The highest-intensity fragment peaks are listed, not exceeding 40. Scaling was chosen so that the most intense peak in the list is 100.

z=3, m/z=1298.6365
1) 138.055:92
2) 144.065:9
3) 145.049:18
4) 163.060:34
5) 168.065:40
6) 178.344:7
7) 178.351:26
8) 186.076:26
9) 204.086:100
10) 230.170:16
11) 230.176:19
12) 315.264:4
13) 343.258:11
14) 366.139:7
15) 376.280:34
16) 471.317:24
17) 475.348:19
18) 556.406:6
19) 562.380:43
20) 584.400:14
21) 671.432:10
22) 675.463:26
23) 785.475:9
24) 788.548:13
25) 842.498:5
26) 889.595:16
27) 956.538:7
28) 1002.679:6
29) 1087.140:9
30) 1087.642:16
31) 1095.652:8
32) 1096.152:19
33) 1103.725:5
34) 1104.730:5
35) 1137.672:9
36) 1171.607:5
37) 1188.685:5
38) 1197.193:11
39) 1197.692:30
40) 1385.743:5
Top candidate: (tmt)-LQLSNGN(HexNAc2Hex8)MTLTLLSVK(tmt) isolated at M+1 (prob. 90%)
PTMs: a TMT 6/10/11-plex tag on the N-terminus, an N-glycan of composition HexNAc2Hex8 on N7 and a TMT 6/10/11-plex tag on K16
Chemical formula: C155[13C]8H280N24[15N]2O78S
Monoisotopic mass: 3891.8673 Da
Share of listed intensity explained: 81%
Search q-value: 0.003
Organism: Homo sapiens
Residues whose order the peaks leave open: none
What each peak is: y1 +K(tmt) at 376.280, y2 +V at 475.348, y3 +S at 562.380, y4 +L at 675.463, y5 +L at 788.548, y6 +T at 889.595, y7 +L at 1002.679, y8 +T at 1103.725, b1 +(tmt)-L at 343.258, b2 +Q at 471.317, b3 +L at 584.400, b4 +S at 671.432, b5 +N at 785.475, b6 +G at 842.498, b7 +N at 956.538, b9-NH3 at 1171.607, b11-NH3 at 1385.743, a1 at 315.264, a3 at 556.406, oxonium HexNAc fragment at 138.055, oxonium HexNAc fragment at 144.065, oxonium HexNAc-2H2O at 168.065, oxonium HexNAc-H2O at 186.076, oxonium HexNAc at 204.086, oxonium HexHexNAc at 366.139, Y0++ at 1095.652, Y1++ at 1197.193, tag ion at 230.170, Y0++ isotope at 1096.152, y8 isotope at 1104.730, Y1++ isotope at 1197.692

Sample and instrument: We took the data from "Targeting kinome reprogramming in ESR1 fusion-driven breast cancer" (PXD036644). Species listed for the study: Homo sapiens and Mus musculus. Sample conditions: material: patient-derived xenograft tumor; clinical group: ER-positive breast cancer; fraction: 05. The enzyme used for digestion was trypsin. Mass spectrometer: LTQ Orbitrap. Fragmentation method: HCD.